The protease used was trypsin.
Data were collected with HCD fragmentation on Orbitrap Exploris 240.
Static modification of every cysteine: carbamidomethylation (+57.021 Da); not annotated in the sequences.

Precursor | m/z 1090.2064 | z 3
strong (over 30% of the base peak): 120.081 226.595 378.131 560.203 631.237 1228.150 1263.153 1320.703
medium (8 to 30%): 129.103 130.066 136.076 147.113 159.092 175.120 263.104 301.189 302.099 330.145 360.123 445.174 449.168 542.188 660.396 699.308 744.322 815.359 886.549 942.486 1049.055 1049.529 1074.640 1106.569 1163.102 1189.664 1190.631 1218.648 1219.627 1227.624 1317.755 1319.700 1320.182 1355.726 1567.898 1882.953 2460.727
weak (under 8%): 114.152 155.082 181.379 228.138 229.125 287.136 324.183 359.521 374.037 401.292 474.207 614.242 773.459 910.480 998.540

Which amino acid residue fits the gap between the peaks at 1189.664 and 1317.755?
The observed gap, 128.091, agrees with the residue mass of lysine (K), 128.095.

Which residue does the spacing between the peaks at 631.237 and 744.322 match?
A difference of 113.085 is observed; it matches leucine or isoleucine (L/I), residue mass 113.084.

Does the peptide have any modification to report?
Yes, this peptide has cyclisation to pyroglutamate on the N-terminus.

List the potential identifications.
(pyro)-QAFDDAIAELDTLGEESYKDSTLIMQLLR (prob. 0.99)

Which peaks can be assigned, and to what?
{"631.237": "b6", "560.203": "b5", "120.081": "F immonium", "1263.153": "y22++", "378.131": "int. FDD", "1106.569": "y19++", "1163.102": "y20++", "1227.624": "y21++", "1319.700": "y23++", "175.120": "y1", "136.076": "Y immonium", "263.104": "int. FD", "1049.055": "y18++", "744.322": "b7", "1189.664": "y10", "445.174": "b4", "660.396": "y5", "1317.755": "y11", "1074.640": "y9", "542.188": "b5-H2O", "302.099": "int. DDA", "886.549": "y7", "1882.953": "y16", "815.359": "b8", "449.168": "int. AFDD", "330.145": "b3", "998.540": "y17++", "155.082": "a2", "401.292": "y3", "773.459": "y6"}

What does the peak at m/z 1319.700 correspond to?
Ion y23++ is the peak at m/z 1319.700: the last 23 residues (IAELDTLGEESYKDSTLIMQLLR), charge 2+.

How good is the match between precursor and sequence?
The mass error is +3.6 ppm, as the calculated m/z is 1090.2025.